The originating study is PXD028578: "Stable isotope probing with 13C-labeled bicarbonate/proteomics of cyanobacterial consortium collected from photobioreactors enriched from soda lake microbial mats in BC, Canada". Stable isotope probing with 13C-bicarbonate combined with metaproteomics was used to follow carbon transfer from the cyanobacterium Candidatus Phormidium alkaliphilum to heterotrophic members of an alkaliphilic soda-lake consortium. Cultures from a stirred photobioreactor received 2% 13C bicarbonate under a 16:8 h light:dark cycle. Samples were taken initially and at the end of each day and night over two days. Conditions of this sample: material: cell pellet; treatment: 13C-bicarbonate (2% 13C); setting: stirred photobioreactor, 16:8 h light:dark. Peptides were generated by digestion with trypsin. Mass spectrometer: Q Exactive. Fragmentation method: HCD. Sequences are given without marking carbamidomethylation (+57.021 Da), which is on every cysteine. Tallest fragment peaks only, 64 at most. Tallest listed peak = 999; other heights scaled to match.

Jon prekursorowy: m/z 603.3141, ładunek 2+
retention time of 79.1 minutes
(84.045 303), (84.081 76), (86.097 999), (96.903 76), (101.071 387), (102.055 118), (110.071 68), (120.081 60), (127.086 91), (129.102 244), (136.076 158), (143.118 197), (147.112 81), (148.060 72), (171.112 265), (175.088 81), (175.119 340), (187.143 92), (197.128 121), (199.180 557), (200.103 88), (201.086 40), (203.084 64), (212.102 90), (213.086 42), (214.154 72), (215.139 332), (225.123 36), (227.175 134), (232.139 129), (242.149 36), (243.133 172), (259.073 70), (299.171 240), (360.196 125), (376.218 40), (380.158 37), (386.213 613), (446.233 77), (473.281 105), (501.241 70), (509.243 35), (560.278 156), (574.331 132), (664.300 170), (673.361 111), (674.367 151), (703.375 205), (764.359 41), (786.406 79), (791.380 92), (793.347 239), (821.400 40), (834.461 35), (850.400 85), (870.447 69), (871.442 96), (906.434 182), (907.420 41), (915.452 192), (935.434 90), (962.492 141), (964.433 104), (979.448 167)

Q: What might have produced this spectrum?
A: LIEM(ox)ETLQGR (firm)

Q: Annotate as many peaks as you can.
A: 175.119 y1+; 232.139 y2+; 360.196 y3+; 473.281 y4+; 574.331 y5+; 703.375 y6+; 850.400 y7+; 979.448 y8+; 227.175 b2+; 786.406 y7-CH4SO+; 915.452 y8-CH4SO+; 199.180 a2+; 299.171 internal LQG; 84.045 imm E-H2O; 86.097 imm L/I; 101.071 imm Q; 102.055 imm E